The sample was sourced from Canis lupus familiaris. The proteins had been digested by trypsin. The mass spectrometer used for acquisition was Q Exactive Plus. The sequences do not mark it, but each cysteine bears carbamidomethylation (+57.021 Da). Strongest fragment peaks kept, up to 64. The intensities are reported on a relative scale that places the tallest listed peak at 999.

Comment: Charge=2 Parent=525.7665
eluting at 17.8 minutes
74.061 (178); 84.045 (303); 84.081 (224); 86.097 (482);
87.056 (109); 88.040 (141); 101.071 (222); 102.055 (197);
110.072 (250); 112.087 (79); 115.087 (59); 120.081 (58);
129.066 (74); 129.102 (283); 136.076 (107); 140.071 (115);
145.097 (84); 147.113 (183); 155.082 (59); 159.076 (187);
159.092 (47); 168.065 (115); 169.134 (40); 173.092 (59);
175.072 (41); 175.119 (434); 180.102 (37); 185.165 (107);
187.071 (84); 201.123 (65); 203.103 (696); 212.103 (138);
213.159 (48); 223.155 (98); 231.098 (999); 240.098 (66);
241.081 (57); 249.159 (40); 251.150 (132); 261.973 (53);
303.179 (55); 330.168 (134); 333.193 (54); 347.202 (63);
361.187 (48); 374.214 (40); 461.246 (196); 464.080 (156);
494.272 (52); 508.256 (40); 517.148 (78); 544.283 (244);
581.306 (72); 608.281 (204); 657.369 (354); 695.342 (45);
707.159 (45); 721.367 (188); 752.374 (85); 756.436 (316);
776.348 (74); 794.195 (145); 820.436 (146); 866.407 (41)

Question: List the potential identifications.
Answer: TEVLM[Oxidation]SAQR
Conf.: confident, 99%

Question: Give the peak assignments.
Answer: 74.06: a_1 | 84.05: immonium E-H2O | 86.10: immonium L/I | 101.07: immonium Q | 102.06: immonium E | 112.09: immonium R-NH3 | 175.12: y_1 | 203.10: a_2 | 231.10: b_2 | 303.18: y_2 | 330.17: b_3 | 361.19: y_6++ | 374.21: y_3 | 461.25: y_4 | 544.28: y_5-CH4SO | 608.28: y_5 | 657.37: y_6-CH4SO | 721.37: y_6 | 756.44: y_7-CH4SO | 820.44: y_7

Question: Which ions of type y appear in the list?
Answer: y1, y2, y3, y4, y5, y6 and y7.

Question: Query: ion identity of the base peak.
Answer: m/z 231.098 corresponds to b_2, i.e. the first 2 residues (TE), charge 1+.

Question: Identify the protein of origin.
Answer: Laminin subunit beta 2 (LAMB2, A0A8I3Q3S5), residues 1488 to 1496.

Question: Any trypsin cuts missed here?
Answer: Missed sites: 0.